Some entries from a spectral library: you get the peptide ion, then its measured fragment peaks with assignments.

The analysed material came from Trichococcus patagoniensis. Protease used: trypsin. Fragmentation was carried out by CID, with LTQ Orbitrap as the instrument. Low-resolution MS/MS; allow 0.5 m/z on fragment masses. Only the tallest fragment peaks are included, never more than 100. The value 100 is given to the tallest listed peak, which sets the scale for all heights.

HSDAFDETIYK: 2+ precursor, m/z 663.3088
<peaks>
225.1 (5.8%) "b2"
279.2 (2.7%)
285.0 (2.4%)
292.2 (3.0%)
310.1 (2.4%) "y2"
322.1 (2.2%)
366.2 (2.3%)
384.0 (16.2%)
403.0 (6.6%)
403.8 (2.0%)
411.1 (2.6%) "b4"
443.0 (2.8%)
446.3 (1.6%)
451.1 (2.3%)
483.2 (2.7%)
488.1 (2.4%)
494.2 (2.0%)
499.0 (1.6%)
499.7 (1.6%)
515.9 (5.9%)
517.2 (5.8%)
524.1 (3.1%) "y4"
528.8 (1.6%)
534.0 (1.6%)
558.1 (5.4%) "b5"
608.4 (1.9%)
619.9 (14.2%)
620.7 (1.7%)
621.8 (2.1%)
622.7 (2.9%)
625.3 (2.8%)
625.9 (1.9%)
627.6 (5.4%)
629.6 (1.5%)
632.5 (2.4%)
635.6 (4.1%)
640.2 (4.6%)
641.1 (18.3%)
641.8 (34.6%)
643.1 (2.6%)
644.1 (8.4%)
645.1 (11.6%) "a6"
646.0 (5.2%)
650.9 (9.0%)
653.2 (14.1%) "y5"
654.3 (100.0%) "p-H2O^2+"
655.3 (5.6%)
670.1 (1.9%)
671.7 (10.1%)
672.9 (7.8%)
684.8 (14.6%)
691.2 (2.4%)
692.6 (2.0%)
694.6 (32.9%)
695.7 (4.2%)
696.9 (2.7%)
704.4 (1.7%)
708.3 (3.3%)
709.8 (30.5%)
710.7 (2.0%)
712.1 (5.0%)
716.0 (2.7%)
723.3 (1.9%)
723.9 (2.1%)
732.4 (3.8%)
735.7 (6.9%)
736.6 (8.6%)
753.0 (3.9%)
763.4 (1.6%)
764.9 (2.7%)
768.5 (4.1%)
769.3 (1.7%)
771.6 (7.8%)
784.2 (2.6%) "b7-H2O"
790.2 (5.8%)
794.7 (2.8%)
802.2 (5.7%) "b7"
820.0 (2.4%)
835.2 (2.4%)
835.9 (2.7%)
883.7 (1.8%)
885.1 (5.7%)
903.4 (7.5%) "b8"
907.3 (2.5%)
914.9 (2.0%)
915.5 (4.6%)
970.2 (1.6%)
972.1 (2.1%)
986.3 (10.1%) "y8"
998.4 (9.5%) "b9-H2O"
1016.2 (16.4%) "b9"
1017.3 (1.7%) "b9 M+1"
1073.5 (1.6%)
1101.3 (24.6%) "y9"
1161.5 (2.8%)
1179.3 (7.1%) "b10"
1187.9 (4.3%)
1188.5 (18.7%) "y10"
1197.8 (4.7%)
1198.5 (2.3%)
</peaks>
Confidence: 99%

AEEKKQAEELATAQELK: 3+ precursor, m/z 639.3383
<peaks>
200.8 (5.4%)
227.5 (4.6%)
304.1 (3.9%)
304.9 (6.4%)
305.6 (3.4%)
341.2 (6.1%)
422.5 (5.2%)
427.7 (3.6%)
448.8 (4.3%)
469.7 (3.3%)
470.6 (3.3%)
493.1 (4.0%)
500.1 (3.2%)
505.9 (3.0%)
513.3 (3.5%)
516.1 (3.7%)
516.8 (5.3%)
522.4 (3.8%)
524.9 (17.9%)
525.9 (8.4%)
541.2 (3.5%)
548.6 (4.2%)
554.4 (5.8%)
557.0 (3.0%)
560.3 (7.7%)
564.7 (8.8%)
565.3 (4.0%)
566.8 (10.5%)
569.7 (5.7%)
572.6 (14.0%) "y15^3+"
573.8 (3.4%)
578.9 (18.2%) "b10^2+"
585.4 (3.3%)
586.3 (5.1%) "b5"
587.6 (3.6%)
588.3 (9.2%) "y5"
591.9 (10.4%)
592.9 (6.2%)
594.3 (4.6%)
596.0 (4.3%)
598.0 (11.3%)
600.1 (3.3%)
605.5 (13.0%) "b11-H2O^2+"
606.8 (100.0%)
610.6 (3.5%)
611.6 (3.5%)
614.4 (14.8%) "b11^2+"
615.8 (3.7%)
620.9 (8.6%)
621.8 (8.1%)
627.3 (9.8%)
629.6 (31.5%)
630.3 (20.7%)
656.7 (3.7%)
674.1 (4.4%)
682.0 (4.1%)
689.3 (32.2%) "y6"
690.3 (3.5%) "y6 M+1"
691.4 (4.7%)
709.0 (3.1%)
714.5 (7.4%)
725.4 (3.1%)
755.0 (6.2%)
760.2 (56.7%) "y7"
761.5 (6.1%)
764.4 (4.1%)
772.4 (3.3%)
785.4 (9.1%) "b7"
789.5 (3.2%)
794.2 (5.5%)
810.9 (3.0%)
816.8 (3.8%)
819.9 (13.1%) "b15-H2O^2+"
825.6 (4.7%)
827.3 (9.9%)
828.7 (23.9%) "b15^2+"
829.4 (5.9%)
831.2 (3.0%)
849.2 (5.8%)
853.5 (2.9%)
854.3 (3.6%)
855.2 (4.8%)
858.3 (11.6%) "y15^2+"
870.8 (5.6%)
872.6 (4.8%)
873.4 (16.2%) "y8"
876.0 (6.7%)
885.5 (10.1%) "b16^2+"
914.3 (6.7%)
915.3 (3.1%)
935.2 (16.4%)
936.4 (17.0%)
937.6 (6.2%)
956.2 (4.6%)
984.5 (3.6%)
1002.1 (5.3%)
1043.3 (5.2%)
1048.6 (9.3%)
1050.5 (3.7%)
1131.3 (5.8%)
</peaks>
Confidence: 99%

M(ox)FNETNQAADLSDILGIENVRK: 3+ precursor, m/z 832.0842
<peaks>
244.3 (4.1%)
266.9 (4.2%) "a2"
294.9 (15.4%) "b2"
379.4 (3.3%)
392.0 (8.4%) "b3-NH3"
409.3 (3.3%)
457.2 (2.2%)
519.8 (3.5%)
520.9 (3.1%)
537.9 (8.0%) "b4"
615.0 (1.9%)
620.9 (4.6%)
622.5 (3.3%)
626.7 (2.4%)
638.5 (4.1%)
645.2 (3.0%) "y5"
660.0 (2.0%)
661.1 (2.0%)
662.3 (2.0%)
668.2 (2.4%)
678.8 (5.8%) "y12^2+"
679.7 (1.9%)
692.7 (2.3%)
711.6 (3.5%)
718.0 (5.8%)
722.1 (7.2%)
728.2 (2.2%)
734.3 (3.9%)
736.0 (9.2%) "b6-NH3 or y13^2+"
736.8 (4.1%)
752.9 (4.2%)
754.3 (2.0%)
772.0 (24.9%) "y14^2+"
773.0 (2.1%)
774.6 (4.2%)
775.6 (2.9%)
782.8 (2.8%)
783.5 (2.9%)
789.9 (3.8%)
793.1 (7.6%)
795.3 (3.4%)
799.4 (4.0%)
804.9 (25.7%)
806.1 (1.9%)
807.3 (11.7%) "y15^2+"
808.0 (7.3%)
810.7 (53.6%)
811.4 (13.2%)
814.4 (9.3%)
815.5 (4.1%)
816.7 (5.6%)
819.9 (11.5%)
820.6 (15.9%)
821.4 (7.2%)
846.1 (1.9%)
862.8 (1.9%)
863.6 (5.8%)
867.6 (1.9%)
871.0 (4.7%)
871.7 (8.1%) "y16^2+"
920.0 (4.7%)
928.2 (34.2%) "y8 or y17^2+"
929.0 (11.8%)
929.8 (3.3%)
935.2 (1.9%)
979.1 (56.8%) "y18^2+"
979.9 (7.7%)
1012.0 (1.9%)
1025.4 (2.2%)
1034.0 (2.3%)
1034.7 (6.7%)
1043.3 (26.8%)
1044.0 (39.9%) "y19^2+"
1045.0 (4.2%)
1046.5 (2.7%)
1073.7 (2.9%)
1080.5 (7.6%)
1082.7 (16.4%)
1083.5 (2.5%)
1084.4 (3.4%)
1091.8 (22.4%) "y20-NH3^2+ or y20-H2O^2+"
1092.5 (5.3%)
1100.7 (100.0%) "y20^2+"
1101.4 (12.0%)
1102.3 (3.4%)
1107.2 (2.7%)
1109.1 (2.7%)
1118.6 (2.5%)
1133.8 (3.3%)
1136.4 (5.4%)
1152.2 (2.1%)
1156.5 (2.1%) "y10"
1165.5 (7.5%)
1174.3 (3.8%)
1179.5 (12.2%)
1244.9 (5.5%)
1356.8 (3.8%) "y12"
1471.7 (4.3%) "y13"
1486.9 (3.2%)
1684.6 (4.3%)
</peaks>
Confidence: 99%